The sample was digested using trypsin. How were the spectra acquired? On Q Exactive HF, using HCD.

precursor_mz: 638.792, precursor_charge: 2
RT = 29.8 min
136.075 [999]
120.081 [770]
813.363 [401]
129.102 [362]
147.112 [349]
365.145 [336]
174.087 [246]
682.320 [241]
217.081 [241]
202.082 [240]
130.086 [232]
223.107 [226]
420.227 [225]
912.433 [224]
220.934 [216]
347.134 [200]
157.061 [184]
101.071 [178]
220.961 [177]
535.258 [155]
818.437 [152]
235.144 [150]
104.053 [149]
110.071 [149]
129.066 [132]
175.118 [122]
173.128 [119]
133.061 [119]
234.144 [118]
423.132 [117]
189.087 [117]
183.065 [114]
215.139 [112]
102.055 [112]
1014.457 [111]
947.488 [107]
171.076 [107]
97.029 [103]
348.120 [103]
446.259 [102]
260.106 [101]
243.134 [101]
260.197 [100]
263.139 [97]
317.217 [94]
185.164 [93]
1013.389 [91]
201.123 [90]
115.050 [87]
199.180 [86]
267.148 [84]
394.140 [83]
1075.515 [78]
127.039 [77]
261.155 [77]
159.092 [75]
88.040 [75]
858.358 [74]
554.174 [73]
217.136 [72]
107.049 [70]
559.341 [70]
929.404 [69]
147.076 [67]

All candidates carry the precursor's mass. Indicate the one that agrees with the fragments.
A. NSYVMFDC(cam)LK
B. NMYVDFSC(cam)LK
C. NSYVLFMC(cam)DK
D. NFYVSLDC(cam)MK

A, NSYVMFDC(cam)LK. In terms of matched b and y ions, the counts are 9 for A, 3 for B, 6 for C and 1 for D.

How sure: 99%
Fragment assignments:
m/z 147.11: y1
m/z 260.20: y2
m/z 420.23: y3
m/z 535.26: y4
m/z 682.32: y5
m/z 813.36: y6
m/z 912.43: y7
m/z 202.08: b2
m/z 365.15: b3
m/z 129.10: y1-H2O
m/z 130.09: y1-NH3
m/z 347.13: b3-H2O
m/z 348.12: b3-NH3
m/z 174.09: a2
m/z 235.14: int(YV-CO)
m/z 263.14: int(YV)
m/z 394.14: int(MFD)
m/z 423.13: int(FDC(cam))
m/z 554.17: int(MFDC(cam))
m/z 88.04: imm. D
m/z 104.05: imm. M
m/z 120.08: imm. F
m/z 136.08: imm. Y